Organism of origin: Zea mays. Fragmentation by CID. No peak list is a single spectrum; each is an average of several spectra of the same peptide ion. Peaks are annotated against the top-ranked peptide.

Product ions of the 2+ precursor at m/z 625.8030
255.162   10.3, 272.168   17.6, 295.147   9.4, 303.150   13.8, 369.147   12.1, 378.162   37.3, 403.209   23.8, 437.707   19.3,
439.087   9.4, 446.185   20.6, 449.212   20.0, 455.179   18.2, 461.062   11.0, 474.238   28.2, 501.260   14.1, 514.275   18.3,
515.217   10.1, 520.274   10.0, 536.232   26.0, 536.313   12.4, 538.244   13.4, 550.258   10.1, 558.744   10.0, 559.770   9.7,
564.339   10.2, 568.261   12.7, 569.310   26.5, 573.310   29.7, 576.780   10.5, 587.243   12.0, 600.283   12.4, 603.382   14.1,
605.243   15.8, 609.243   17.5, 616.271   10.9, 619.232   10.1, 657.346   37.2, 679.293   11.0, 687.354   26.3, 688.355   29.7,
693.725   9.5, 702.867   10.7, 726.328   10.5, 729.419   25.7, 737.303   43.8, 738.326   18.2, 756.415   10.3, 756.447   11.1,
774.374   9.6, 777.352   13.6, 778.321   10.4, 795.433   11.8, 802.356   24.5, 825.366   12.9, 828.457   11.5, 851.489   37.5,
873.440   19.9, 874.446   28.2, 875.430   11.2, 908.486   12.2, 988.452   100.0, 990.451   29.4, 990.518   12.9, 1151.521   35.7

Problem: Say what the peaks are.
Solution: 272.168: y2, 378.162: b3, 403.209: y3, 474.238: y4, 515.217: int(DWNV), 573.310: y5, 687.354: y6, 777.352: b6, 873.440: y7, 988.452: y8, 1151.521: y9

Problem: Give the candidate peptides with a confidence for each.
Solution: VYDWNVAMPR
Confidence: almost certain, 99%

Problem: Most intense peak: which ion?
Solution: The peak at m/z 988.452 is the ion y8, which here means the last 8 residues (DWNVAMPR), charge 1+.

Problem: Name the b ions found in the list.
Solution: b3 and b6.

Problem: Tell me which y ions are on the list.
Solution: y2, y3, y4, y5, y6, y7, y8 and y9.

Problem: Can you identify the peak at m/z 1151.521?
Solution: The identity of the m/z 1151.521 peak is y9: the last 9 residues (YDWNVAMPR), charge 1+.